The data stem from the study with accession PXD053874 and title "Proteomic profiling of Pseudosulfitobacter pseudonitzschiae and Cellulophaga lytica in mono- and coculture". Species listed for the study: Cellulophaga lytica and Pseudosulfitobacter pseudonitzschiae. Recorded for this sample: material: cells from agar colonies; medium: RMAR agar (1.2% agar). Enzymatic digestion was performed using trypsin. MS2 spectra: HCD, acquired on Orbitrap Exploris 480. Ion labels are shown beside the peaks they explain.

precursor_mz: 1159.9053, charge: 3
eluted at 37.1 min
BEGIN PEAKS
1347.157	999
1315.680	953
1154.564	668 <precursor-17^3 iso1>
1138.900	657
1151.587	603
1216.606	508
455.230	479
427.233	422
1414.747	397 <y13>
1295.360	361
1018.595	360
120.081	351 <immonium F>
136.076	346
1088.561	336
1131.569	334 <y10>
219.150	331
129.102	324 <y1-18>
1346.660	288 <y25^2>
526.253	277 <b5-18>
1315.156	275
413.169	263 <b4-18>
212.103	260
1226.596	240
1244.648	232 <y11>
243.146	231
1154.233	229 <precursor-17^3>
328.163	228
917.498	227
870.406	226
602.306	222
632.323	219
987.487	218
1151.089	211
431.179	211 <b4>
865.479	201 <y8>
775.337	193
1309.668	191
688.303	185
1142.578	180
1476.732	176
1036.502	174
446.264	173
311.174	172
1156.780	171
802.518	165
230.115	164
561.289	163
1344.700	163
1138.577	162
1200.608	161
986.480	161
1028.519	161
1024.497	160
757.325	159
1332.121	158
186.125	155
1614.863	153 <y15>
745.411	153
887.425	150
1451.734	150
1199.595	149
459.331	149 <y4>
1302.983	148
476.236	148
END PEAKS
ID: DLDSINKPGSPEDM[+15.9949]SNFVTAVIHEGSFDKLAK, probable
PTMs: oxidation on M14 | Calculated monoisotopic mass: 3476.6770 Da | Share of listed intensity explained: 23% | Backbone bonds with an ion: 8 of 31 | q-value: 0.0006